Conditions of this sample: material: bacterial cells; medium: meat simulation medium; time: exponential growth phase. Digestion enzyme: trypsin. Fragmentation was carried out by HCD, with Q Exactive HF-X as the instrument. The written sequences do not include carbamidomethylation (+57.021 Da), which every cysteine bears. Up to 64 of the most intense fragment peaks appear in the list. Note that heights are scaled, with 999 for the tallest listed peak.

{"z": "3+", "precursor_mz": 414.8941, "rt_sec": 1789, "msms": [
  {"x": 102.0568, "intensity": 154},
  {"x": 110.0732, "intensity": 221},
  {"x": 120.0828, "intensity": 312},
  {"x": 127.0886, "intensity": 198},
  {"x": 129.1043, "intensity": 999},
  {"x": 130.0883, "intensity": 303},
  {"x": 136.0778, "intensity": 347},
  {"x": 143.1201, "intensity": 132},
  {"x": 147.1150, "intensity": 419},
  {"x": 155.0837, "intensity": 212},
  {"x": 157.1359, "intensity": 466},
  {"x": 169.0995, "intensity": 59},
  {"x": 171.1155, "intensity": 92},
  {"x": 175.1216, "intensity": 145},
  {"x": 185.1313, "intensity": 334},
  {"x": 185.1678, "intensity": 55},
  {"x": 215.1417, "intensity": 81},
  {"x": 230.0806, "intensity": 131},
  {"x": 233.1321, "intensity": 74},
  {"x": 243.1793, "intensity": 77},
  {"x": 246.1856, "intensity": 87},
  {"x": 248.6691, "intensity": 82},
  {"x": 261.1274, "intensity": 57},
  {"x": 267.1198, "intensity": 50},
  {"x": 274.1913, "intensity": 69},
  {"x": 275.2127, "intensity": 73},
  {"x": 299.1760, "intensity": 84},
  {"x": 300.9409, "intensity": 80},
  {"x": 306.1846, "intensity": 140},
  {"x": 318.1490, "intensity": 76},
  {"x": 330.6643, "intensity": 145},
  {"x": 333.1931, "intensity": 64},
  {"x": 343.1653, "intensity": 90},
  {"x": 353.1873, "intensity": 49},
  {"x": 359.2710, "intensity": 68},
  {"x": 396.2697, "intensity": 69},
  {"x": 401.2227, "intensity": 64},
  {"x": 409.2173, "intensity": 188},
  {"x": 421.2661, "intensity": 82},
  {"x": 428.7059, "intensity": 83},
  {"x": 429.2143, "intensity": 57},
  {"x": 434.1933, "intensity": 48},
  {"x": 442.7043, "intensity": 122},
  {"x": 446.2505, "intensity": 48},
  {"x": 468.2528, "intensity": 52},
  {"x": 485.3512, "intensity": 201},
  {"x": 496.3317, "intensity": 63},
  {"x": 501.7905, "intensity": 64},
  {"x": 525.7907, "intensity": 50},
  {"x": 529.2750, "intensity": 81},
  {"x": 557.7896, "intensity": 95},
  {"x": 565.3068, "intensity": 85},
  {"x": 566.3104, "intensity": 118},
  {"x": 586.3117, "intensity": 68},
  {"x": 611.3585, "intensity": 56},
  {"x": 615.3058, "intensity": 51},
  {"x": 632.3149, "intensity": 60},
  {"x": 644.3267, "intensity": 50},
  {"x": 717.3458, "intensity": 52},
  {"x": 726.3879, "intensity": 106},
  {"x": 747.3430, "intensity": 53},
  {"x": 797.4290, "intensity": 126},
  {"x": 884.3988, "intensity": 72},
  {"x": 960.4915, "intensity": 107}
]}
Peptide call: KGP[+15.9949]FADDHLVK (75%); else another sequence or form (25%)
Ions assigned: y1 147.1150, y2 246.1856, y3 359.2710, y4 496.3317, y4^2 248.6691, y5 611.3585, y5^2 306.1846, y6 726.3879, y7 797.4290, y9^2 529.2750, y9^3 353.1873, y10^2 557.7896, b3 299.1760, b4 446.2505, b6 632.3149, b7 747.3430, b8 884.3988, b8^2 442.7043, y1-H2O 129.1043, y1-NH3 130.0883, b2-NH3 169.0995, b4-NH3 429.2143, b8-NH3^2 434.1933, precursor-NH3^3 409.2173, GP[+15.9949]F internal 318.1490, immonium H 110.0732, immonium F 120.0828